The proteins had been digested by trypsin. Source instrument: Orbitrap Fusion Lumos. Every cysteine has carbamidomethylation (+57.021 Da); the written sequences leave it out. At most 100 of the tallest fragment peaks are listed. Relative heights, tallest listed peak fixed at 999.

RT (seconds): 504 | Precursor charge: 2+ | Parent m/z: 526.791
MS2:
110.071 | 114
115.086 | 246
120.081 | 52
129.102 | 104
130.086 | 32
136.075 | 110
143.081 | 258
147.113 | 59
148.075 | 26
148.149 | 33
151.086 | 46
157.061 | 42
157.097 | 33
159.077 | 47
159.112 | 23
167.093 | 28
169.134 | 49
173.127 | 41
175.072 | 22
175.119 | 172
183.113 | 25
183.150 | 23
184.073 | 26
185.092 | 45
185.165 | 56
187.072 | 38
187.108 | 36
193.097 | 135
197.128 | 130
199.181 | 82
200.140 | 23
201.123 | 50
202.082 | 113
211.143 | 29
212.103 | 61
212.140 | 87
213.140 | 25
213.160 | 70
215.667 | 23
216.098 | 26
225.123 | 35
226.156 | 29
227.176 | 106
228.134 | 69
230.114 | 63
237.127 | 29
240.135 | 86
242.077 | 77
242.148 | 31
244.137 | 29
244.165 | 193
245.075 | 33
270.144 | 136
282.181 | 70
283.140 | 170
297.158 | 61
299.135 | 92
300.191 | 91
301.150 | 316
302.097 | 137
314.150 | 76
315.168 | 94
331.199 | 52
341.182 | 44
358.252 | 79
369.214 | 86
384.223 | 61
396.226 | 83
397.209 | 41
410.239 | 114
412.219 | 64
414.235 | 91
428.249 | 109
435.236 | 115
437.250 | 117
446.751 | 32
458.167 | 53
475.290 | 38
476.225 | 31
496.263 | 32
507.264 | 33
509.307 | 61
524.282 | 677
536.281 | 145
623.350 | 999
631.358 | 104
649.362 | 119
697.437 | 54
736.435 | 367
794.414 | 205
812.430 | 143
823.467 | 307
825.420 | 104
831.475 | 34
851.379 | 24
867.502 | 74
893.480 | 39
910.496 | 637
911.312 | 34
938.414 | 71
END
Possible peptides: {"AASSLVSYVR": "99%"}
Modified residues: none
Elemental formula: C46H77N13O15
Matched intensity: 47%
Backbone bonds with an ion: 7 of 9
Precursor neutral mass: 1051.567 Da
Stretches of unproven order: Y8-V9
Matched peaks: 115.086 a2 | 136.075 imm. Y | 143.081 b2 | 157.061 int SS-H2O | 159.077 int AS | 159.112 int VS-CO | 173.127 int SL-CO | 175.072 int SS | 175.119 y1 | 183.113 int SL-H2O | 185.165 int LV-CO | 187.108 int VS | 201.123 int SL | 212.103 b3-H2O | 213.160 int LV | 230.114 b3 | 282.181 int SLV-H2O | 299.135 b4-H2O | 300.191 int SLV | 412.219 b5-H2O | 437.250 y3 | 446.751 y8-H2O 2+ | 524.282 y4 | 623.350 y5 | 736.435 y6 | 823.467 y7 | 910.496 y8